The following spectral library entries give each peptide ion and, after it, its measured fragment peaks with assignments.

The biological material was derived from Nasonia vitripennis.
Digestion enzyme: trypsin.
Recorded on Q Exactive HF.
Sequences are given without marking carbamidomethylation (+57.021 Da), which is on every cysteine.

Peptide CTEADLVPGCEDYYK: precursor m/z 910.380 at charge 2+
* 129.103 2 [y1-H2O]
* 133.043 3 [a1]
* 136.075 2 [imm(Y)]
* 147.112 1 [y1]
* 153.066 1
* 171.076 4
* 189.068 1
* 234.091 4 [a2]
* 244.074 5 [b2-H2O]
* 262.085 7 [b2]
* 300.155 2 [internal ADL]
* 302.133 1 [internal TEA]
* 310.175 2 [y2]
* 315.112 2 [internal PGC]
* 347.102 1 [internal GCE]
* 373.117 7 [b3-H2O]
* 391.127 9 [b3]
* 411.186 1
* 417.161 3 [internal TEAD]
* 429.197 2 [internal EADL]
* 444.154 6 [b4-H2O]
* 462.165 5 [b4]
* 468.172 2
* 473.238 3 [y3]
* 512.234 2
* 513.175 3
* 516.211 1 [y8 2+]
* 530.240 2
* 541.167 4
* 559.180 14 [b5-H2O]
* 560.176 4
* 577.191 14 [b5]
* 581.255 4
* 588.266 3 [y4]
* 599.264 2
* 611.302 1
* 631.234 3
* 645.257 2
* 658.251 1
* 662.279 5 [a6]
* 672.264 5 [b6-H2O]
* 676.244 3
* 680.322 2
* 690.275 8 [b6]
* 717.311 1 [y5]
* 722.245 5 [internal PGCEDY]
* 744.323 2
* 761.348 2 [a7]
* 771.333 2 [b7-H2O]
* 789.344 3 [b7]
* 857.306 3
* 877.336 2 [y6]
* 885.304 5
* 903.313 1
* 934.362 5 [y7]
* 974.453 2
* 1013.402 4 [y8-H2O]
* 1031.412 100 [y8]
* 1130.480 12 [y9]
* 1243.568 5 [y10]
* 1302.626 2
* 1358.594 6 [y11]
* 1429.619 4 [y12]
* 1558.666 3 [y13]
Assignment confidence: 0.99

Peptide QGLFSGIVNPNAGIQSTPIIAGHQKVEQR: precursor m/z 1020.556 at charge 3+
* 282.145 9 [b3-NH3]
* 299.171 37 [b3]
* 303.177 11 [y2]
* 401.216 6
* 429.212 15 [b4-NH3]
* 432.220 8 [y3]
* 458.235 17
* 516.243 8 [b5-NH3]
* 531.283 15 [y4]
* 555.256 17
* 573.269 8 [b6-NH3]
* 605.306 6
* 658.357 7
* 659.379 8 [y5]
* 675.383 8 [a7]
* 685.364 7 [b7-H2O]
* 686.351 14 [b7-NH3]
* 688.395 15 [y12 2+]
* 703.379 9 [b7]
* 784.430 6 [b8-H2O]
* 785.429 7 [b8-NH3]
* 787.443 8 [y6]
* 802.449 7 [b8]
* 825.899 8
* 826.394 10
* 837.940 7 [y15-NH3 2+]
* 846.461 5 [y15 2+]
* 846.963 6 [y15 2+ 13C]
* 898.473 7 [b9-H2O]
* 899.463 5 [b9-NH3]
* 916.497 11 [b9]
* 924.495 5 [y7]
* 931.518 13 [y17 2+]
* 967.034 9 [y18 2+]
* 981.525 14 [y8]
* 1014.546 22 [p-H2O 3+]
* 1024.057 9 [y19 2+]
* 1052.571 19 [y9]
* 1064.073 11 [y20-NH3 2+]
* 1072.581 100 [y20 2+]
* 1121.096 11 [y21-NH3 2+]
* 1122.069 9
* 1129.606 59 [y21 2+]
* 1131.067 8
* 1165.649 11 [y10]
* 1166.629 5
* 1170.620 6 [y22-NH3 2+]
* 1179.144 46 [y22 2+]
* 1184.587 6
* 1185.117 6
* 1185.601 8
* 1235.674 6 [y23 2+]
* 1255.655 5 [b13]
* 1264.198 28 [y24 2+]
* 1295.543 8
* 1307.707 28 [y25 2+]
* 1375.779 46 [y12]
* 1381.264 17
* 1381.739 30
* 1408.630 7
* 1476.823 6 [y13]
* 1563.870 14 [y14]
* 1564.854 9
* 1691.920 10 [y15]
Assignment confidence: 0.99

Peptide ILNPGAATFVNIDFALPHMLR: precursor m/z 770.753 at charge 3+
* 159.091 5
* 173.128 6
* 175.119 17 [y1]
* 187.143 7
* 199.180 50 [a2]
* 200.139 8 [internal LN-CO]
* 201.123 9 [internal ID-CO]
* 212.102 8 [internal NP]
* 215.138 6
* 216.097 6
* 226.118 16 [internal PGA]
* 227.175 43 [b2]
* 228.134 15 [internal LN]
* 229.117 5 [internal ID]
* 233.164 11
* 251.102 5
* 261.159 14
* 288.201 7 [y2]
* 297.156 12 [internal PGAA]
* 323.133 6
* 327.178 11 [y5 2+]
* 341.217 19 [b3]
* 343.159 6 [internal NID]
* 380.189 6
* 419.237 7 [y3]
* 527.256 7
* 545.270 9 [internal PGAATF]
* 556.299 6 [y4]
* 636.316 6 [y5-NH3]
* 644.341 9
* 653.353 100 [y5]
* 657.354 8
* 657.680 10
* 694.361 5
* 741.358 7
* 751.378 6
* 758.376 9
* 766.444 19 [y6]
* 773.456 9
* 787.402 6
* 825.394 6
* 837.474 23 [y7]
* 868.428 9
* 871.450 6
* 872.504 9
* 976.502 6 [y18-H2O 2+]
* 984.540 27 [b10]
* 985.530 34 [y18 2+]
* 986.017 28
* 991.982 6
* 992.486 9
* 1040.489 7
* 1049.494 7
* 1066.450 6
* 1067.454 9
* 1099.568 48 [y9]
* 1109.571 6
* 1180.543 8
* 1212.646 15 [y10]
* 1279.608 7
* 1326.692 31 [b13]
* 1425.764 17 [y12]
* 1572.838 11 [y13]
* 1673.866 7 [y14]
Assignment confidence: 0.99

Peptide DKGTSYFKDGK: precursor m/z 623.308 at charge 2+
* 86.097 14
* 87.056 14
* 96.076 5
* 102.055 5
* 110.071 20
* 129.092 5
* 129.102 100 [y1-H2O]
* 130.086 8 [y1-NH3]
* 132.077 30
* 147.112 20 [y1]
* 175.118 7
* 204.134 30 [y2]
* 209.091 16
* 226.082 7
* 226.119 42 [b2-H2O]
* 236.931 5
* 243.108 19
* 244.128 14 [b2]
* 319.161 8 [y3]
* 372.222 30
* 565.793 7 [y10 2+]
* 594.321 8 [y5]
* 614.300 20 [p-H2O 2+]
* 669.803 8
* 725.389 15
* 726.392 17
* 844.416 8 [y7]
* 945.465 6 [y8]
* 984.469 14 [y9-H2O]
* 1002.481 45 [y9]
* 1042.473 7 [b9]
Assignment confidence: 0.99